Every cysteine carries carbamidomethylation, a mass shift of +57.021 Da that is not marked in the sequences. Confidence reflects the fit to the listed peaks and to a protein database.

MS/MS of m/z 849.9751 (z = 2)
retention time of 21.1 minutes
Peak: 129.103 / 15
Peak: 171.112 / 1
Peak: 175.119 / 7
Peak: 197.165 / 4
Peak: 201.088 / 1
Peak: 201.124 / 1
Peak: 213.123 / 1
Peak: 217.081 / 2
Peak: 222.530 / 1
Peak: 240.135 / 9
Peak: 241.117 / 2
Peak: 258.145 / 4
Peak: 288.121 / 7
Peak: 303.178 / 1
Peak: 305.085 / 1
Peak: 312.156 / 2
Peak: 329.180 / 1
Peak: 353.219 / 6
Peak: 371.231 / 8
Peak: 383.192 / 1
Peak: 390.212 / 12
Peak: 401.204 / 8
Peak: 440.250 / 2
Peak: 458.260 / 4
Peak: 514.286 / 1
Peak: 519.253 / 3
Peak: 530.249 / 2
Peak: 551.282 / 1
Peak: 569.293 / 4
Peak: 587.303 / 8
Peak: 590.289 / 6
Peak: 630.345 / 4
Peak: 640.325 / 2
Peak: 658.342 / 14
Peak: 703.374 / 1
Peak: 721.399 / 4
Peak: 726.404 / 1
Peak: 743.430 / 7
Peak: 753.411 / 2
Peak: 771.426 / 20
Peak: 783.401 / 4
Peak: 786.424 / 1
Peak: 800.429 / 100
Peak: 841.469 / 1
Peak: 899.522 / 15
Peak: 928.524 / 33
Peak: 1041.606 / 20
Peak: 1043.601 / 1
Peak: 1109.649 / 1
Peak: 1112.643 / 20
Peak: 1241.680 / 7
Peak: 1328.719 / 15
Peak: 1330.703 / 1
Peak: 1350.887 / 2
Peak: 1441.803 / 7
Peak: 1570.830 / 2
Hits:
- KELSEALKPIAESQR, 99%
Modifications: none | Precursor error: +2.6 ppm | Explained intensity: 90% | Backbone bonds with an ion: 13 of 14 | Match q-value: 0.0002 | From protein: Protein disulfide-isomerase (SMACR_00384, A0A8S8ZR77) | Position in protein: 260-274 | Protein's organism: Sordaria macrospora | Measured neutral mass: 1697.936 Da
What each peak is:
Peak: 129.103 / 15 <unknown>
Peak: 171.112 / 1 <unknown>
Peak: 175.119 / 7 <y1>
Peak: 197.165 / 4 <unknown>
Peak: 201.088 / 1 <EA internal>
Peak: 201.124 / 1 <LS internal>
Peak: 213.123 / 1 <unknown>
Peak: 217.081 / 2 <SE internal>
Peak: 222.530 / 1 <unknown>
Peak: 240.135 / 9 <b2-18>
Peak: 241.117 / 2 <b2-17>
Peak: 258.145 / 4 <b2>
Peak: 288.121 / 7 <SEA internal>
Peak: 303.178 / 1 <y2>
Peak: 305.085 / 1 <unknown>
Peak: 312.156 / 2 <unknown>
Peak: 329.180 / 1 <unknown>
Peak: 353.219 / 6 <b3-18>
Peak: 371.231 / 8 <b3>
Peak: 383.192 / 1 <unknown>
Peak: 390.212 / 12 <y3>
Peak: 401.204 / 8 <LSEA internal>
Peak: 440.250 / 2 <b4-18>
Peak: 458.260 / 4 <b4>
Peak: 514.286 / 1 <unknown>
Peak: 519.253 / 3 <y4>
Peak: 530.249 / 2 <unknown>
Peak: 551.282 / 1 <unknown>
Peak: 569.293 / 4 <b5-18>
Peak: 587.303 / 8 <b5>
Peak: 590.289 / 6 <y5>
Peak: 630.345 / 4 <a6>
Peak: 640.325 / 2 <b6-18>
Peak: 658.342 / 14 <b6>
Peak: 703.374 / 1 <y6>
Peak: 721.399 / 4 <y13^2>
Peak: 726.404 / 1 <unknown>
Peak: 743.430 / 7 <a7>
Peak: 753.411 / 2 <b7-18>
Peak: 771.426 / 20 <b7>
Peak: 783.401 / 4 <y7-17>
Peak: 786.424 / 1 <unknown>
Peak: 800.429 / 100 <y7>
Peak: 841.469 / 1 <unknown>
Peak: 899.522 / 15 <b8>
Peak: 928.524 / 33 <y8>
Peak: 1041.606 / 20 <y9>
Peak: 1043.601 / 1 <unknown>
Peak: 1109.649 / 1 <b10>
Peak: 1112.643 / 20 <y10>
Peak: 1241.680 / 7 <y11>
Peak: 1328.719 / 15 <y12>
Peak: 1330.703 / 1 <unknown>
Peak: 1350.887 / 2 <unknown>
Peak: 1441.803 / 7 <y13>
Peak: 1570.830 / 2 <unknown>

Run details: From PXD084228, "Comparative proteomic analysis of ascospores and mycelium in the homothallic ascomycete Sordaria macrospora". This sample is of Sordaria macrospora origin. Recorded for this sample: genotype: wild type; medium: SWG medium. The proteins had been digested by trypsin. Setup: Q Exactive HF, HCD.